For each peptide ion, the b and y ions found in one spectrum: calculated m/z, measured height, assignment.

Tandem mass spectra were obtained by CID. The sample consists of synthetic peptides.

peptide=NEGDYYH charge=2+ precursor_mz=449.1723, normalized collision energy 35
156.077 0.04 y1
244.093 0.33 b2
301.114 0.04 b3
319.140 0.11 y2
392.151 0.04 y6^2+
416.141 0.06 b4
482.203 0.15 y3
579.205 0.02 b5
597.230 0.11 y4
654.252 1.00 y5
742.268 0.01 b6
783.294 0.03 y6

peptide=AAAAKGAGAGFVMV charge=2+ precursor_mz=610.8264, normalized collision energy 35
214.119 0.04 b3
249.127 0.32 y2
285.156 0.08 b4
348.195 0.08 y3
413.251 0.10 b5
437.233 0.16 b11^2+
468.752 0.04 y10^2+
470.272 0.04 b6
486.767 0.78 b12^2+
495.264 0.32 y4
504.271 0.14 y11^2+
539.789 0.14 y12^2+
541.309 0.24 b7
552.285 0.72 y5
575.308 0.06 y13^2+
598.331 0.06 b8
623.322 0.02 y6
669.368 0.16 b9
680.344 0.20 y7
726.389 0.08 b10
751.381 0.02 y8
808.402 0.14 y9
873.458 0.32 b11
936.497 0.12 y10
972.526 1.00 b12
1007.534 0.12 y11
1078.571 0.02 y12
1103.567 0.04 b13

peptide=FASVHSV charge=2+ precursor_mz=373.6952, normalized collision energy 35
205.118 0.03 y2
219.113 0.48 b2
306.145 0.04 b3
315.156 0.03 b6^2+
342.177 0.04 y3
441.246 0.04 y4
528.278 1.00 y5
542.272 0.02 b5
599.315 0.11 y6

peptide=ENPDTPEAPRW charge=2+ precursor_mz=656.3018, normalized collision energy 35
205.097 0.03 y1
244.093 0.05 b2
361.198 0.02 y2
378.195 0.01 y6^2+
428.719 0.03 y7^2+
456.173 0.02 b4
458.251 0.30 y3
486.233 0.01 y8^2+
529.288 0.11 y4
534.759 0.77 y9^2+
554.257 0.11 b10^2+
557.220 0.11 b5
591.781 0.05 y10^2+
755.383 1.00 y6
783.316 0.02 b7
854.353 0.07 b8
856.431 0.09 y7
951.405 0.01 b9
971.458 0.03 y8
1068.511 0.22 y9
1107.506 0.04 b10

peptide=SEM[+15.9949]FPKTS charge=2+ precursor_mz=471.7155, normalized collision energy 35
207.098 0.12 y2
216.626 0.04 y4^2+
217.082 0.38 b2
335.193 0.14 y3
364.117 1.00 b3
419.194 0.32 b7^2+
428.199 0.08 y7^2+
432.245 0.82 y4
511.186 0.36 b4
579.314 0.72 y5
608.238 0.08 b5
726.349 0.96 y6
736.333 0.18 b6
837.381 0.20 b7